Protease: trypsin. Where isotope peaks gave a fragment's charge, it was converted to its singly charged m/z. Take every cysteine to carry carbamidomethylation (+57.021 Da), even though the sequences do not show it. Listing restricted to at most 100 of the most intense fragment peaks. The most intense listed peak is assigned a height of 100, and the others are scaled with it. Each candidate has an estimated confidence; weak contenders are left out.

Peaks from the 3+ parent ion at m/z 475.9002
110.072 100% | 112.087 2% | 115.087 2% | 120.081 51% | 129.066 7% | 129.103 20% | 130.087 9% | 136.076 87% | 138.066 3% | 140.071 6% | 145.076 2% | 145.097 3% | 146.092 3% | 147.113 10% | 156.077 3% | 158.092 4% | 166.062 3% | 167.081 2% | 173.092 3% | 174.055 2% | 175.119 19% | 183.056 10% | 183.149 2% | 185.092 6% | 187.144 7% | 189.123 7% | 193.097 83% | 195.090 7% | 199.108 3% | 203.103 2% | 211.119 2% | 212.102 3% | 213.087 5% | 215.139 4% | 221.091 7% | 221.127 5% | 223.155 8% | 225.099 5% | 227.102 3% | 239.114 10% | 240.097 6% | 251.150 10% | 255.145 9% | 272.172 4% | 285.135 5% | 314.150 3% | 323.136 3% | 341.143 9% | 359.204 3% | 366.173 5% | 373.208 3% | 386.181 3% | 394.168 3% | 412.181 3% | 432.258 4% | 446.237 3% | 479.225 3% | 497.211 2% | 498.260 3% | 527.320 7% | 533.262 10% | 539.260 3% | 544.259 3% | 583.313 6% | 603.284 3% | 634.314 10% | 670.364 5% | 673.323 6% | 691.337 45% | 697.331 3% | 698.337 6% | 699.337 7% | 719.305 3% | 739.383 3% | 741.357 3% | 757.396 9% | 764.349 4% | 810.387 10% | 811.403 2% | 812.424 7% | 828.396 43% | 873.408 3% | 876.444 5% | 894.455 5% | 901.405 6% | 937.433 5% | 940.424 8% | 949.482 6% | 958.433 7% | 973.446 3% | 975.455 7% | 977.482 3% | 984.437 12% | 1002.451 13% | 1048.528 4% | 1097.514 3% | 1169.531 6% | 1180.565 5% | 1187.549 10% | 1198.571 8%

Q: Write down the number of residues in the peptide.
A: It has 13 residues.

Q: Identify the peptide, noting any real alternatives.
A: [-17.0265]-QTFATHSHTASVR
Reliability: 98%

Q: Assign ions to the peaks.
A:
  110.07 imm(H)
  112.09 imm(R-NH3)
  120.08 imm(F)
  158.09 y1-NH3
  175.12 y1
  185.09 a2
  213.09 b2
  432.26 y4
  498.26 y9++
  670.36 y6
  739.38 y7-H2O
  757.40 y7
  876.44 y8-H2O
  894.46 y8
  1048.53 y10-H2O